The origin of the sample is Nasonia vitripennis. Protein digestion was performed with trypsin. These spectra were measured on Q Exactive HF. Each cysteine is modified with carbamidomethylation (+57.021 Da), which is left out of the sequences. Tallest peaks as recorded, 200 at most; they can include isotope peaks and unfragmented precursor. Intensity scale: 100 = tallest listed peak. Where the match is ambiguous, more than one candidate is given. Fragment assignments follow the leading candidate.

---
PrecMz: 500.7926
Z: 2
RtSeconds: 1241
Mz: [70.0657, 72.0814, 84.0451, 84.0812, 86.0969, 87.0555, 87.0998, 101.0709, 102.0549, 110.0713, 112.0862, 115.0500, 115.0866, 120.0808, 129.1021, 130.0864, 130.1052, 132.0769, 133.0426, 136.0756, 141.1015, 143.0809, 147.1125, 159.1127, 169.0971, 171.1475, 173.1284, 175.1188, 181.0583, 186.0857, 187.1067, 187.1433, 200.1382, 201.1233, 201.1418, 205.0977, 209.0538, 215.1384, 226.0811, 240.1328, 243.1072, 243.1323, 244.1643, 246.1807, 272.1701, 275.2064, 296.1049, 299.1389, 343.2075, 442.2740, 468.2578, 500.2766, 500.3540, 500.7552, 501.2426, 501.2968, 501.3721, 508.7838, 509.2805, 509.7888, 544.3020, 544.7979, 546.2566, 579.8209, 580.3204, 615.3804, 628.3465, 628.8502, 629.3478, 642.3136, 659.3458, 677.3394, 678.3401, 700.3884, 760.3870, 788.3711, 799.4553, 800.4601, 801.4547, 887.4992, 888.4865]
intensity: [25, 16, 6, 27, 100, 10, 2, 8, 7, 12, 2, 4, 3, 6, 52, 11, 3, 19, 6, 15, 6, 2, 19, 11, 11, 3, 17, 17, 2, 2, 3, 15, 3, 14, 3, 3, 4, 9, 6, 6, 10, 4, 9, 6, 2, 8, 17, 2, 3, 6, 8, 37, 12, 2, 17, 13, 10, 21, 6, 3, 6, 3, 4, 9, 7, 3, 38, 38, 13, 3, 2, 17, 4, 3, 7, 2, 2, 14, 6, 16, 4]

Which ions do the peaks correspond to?
m/z 86.0969: immonium L/I
m/z 129.1021: y1-H2O+
m/z 84.0812: immonium K-NH3
m/z 147.1125: y1+
m/z 173.1284: a2+
m/z 72.0814: immonium V
m/z 887.4992: y8+
m/z 800.4601: y7+
m/z 201.1233: b2+
m/z 130.0864: y1-NH3+
m/z 244.1643: y4++
m/z 101.0709: immonium Q
m/z 240.1328: b3-H2O+
m/z 246.1807: y2+
m/z 84.0451: immonium Q-NH3
m/z 130.1052: y1-H2O+ iso1
m/z 642.3136: b6+
m/z 615.3804: y5+
m/z 87.0998: immonium L/I iso1

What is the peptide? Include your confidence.
ISGQQQIVK, probability 0.99

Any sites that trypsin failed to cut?
None.

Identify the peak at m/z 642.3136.
What appears at m/z 642.3136 is b6+, namely the first 6 residues (ISGQQQ), charge 1+.

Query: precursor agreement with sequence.
By calculation the m/z is 500.7929, which means an error of -0.6 ppm.

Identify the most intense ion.
The peak at m/z 86.0969 is immonium L/I: the immonium ion of leucine or isoleucine.